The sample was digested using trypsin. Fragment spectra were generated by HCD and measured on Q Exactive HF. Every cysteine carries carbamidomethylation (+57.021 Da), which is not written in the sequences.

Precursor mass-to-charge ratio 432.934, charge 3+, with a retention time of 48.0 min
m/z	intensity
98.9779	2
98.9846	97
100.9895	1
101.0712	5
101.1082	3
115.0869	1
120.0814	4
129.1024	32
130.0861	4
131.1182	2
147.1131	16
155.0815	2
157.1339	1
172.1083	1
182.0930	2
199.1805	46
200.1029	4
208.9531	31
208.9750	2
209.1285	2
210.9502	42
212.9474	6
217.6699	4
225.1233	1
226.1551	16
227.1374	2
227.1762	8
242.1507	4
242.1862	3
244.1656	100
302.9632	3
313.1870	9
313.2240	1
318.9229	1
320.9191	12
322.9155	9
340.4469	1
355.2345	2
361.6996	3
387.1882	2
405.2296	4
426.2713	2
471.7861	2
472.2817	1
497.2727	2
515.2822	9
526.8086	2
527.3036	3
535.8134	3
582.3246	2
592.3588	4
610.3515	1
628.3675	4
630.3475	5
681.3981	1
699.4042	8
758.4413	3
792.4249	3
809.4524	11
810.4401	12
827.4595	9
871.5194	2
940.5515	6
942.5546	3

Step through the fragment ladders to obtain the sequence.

The precursor has m/z 432.934 and charge 3+, which gives a neutral mass of 1295.780 Da.

y ions in order from the C-terminus, measured from water plus a proton (19.018):
y1 147.1131: +128.0953 = K
y2 244.1656: +97.0525 = P
y4 472.2817: +228.1161 = a gap that may be D + L/I, or E + V (this step gives no order)
y6 630.3475: +158.0658 = a gap that may be A + S, or G + T (this step gives no order)
y7 758.4413: +128.0938 = K
y8 871.5194: +113.0781 = L/I
y9 942.5546: +71.0352 = A
The whole peptide (MH+) lies 354.23 above the last y ion, matching a stretch that the mass alone does not identify

Here is the b series, read from the N-terminus and starting from a proton (1.007):
b2 227.1762: +226.1689 = a gap consistent with L/I + L/I
b3 355.2345: +128.0583 = Q
b4 426.2713: +71.0368 = A

Reading, N- to C-terminus: [226.1689 Da]QALK[158.0658 Da][228.1161 Da]PK (unresolved stretches are given as masses). Read L as L or I.

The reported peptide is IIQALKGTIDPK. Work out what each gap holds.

II accounts for the 226.1689 gap (calc. 226.168).
GT accounts for the 158.0658 gap (calc. 158.069).
ID accounts for the 228.1161 gap (calc. 228.111).
Total: 1295.781 Da calculated, 1295.780 Da from the precursor.

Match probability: 99%
Assignments:
* 147.11 = y1 +K
* 244.17 = y2 +P
* 472.28 = y4 +ID
* 630.35 = y6 +GT
* 758.44 = y7 +K
* 871.52 = y8 +L
* 942.55 = y9 +A
* 471.79 = y9++
* 535.81 = y10++ +Q
* 592.36 = y11++ +I
* 227.18 = b2 +II
* 355.23 = b3 +Q
* 426.27 = b4 +A
* 129.10 = y1-H2O
* 130.09 = y1-NH3
* 226.16 = y2-H2O
* 227.14 = y2-NH3
* 526.81 = y10-H2O++
* 527.30 = y10-NH3++
* 199.18 = a2
* 313.19 = internal IQA
* 313.22 = internal ALK
* 387.19 = internal GTID
* 101.07 = immonium Q
* 101.11 = immonium K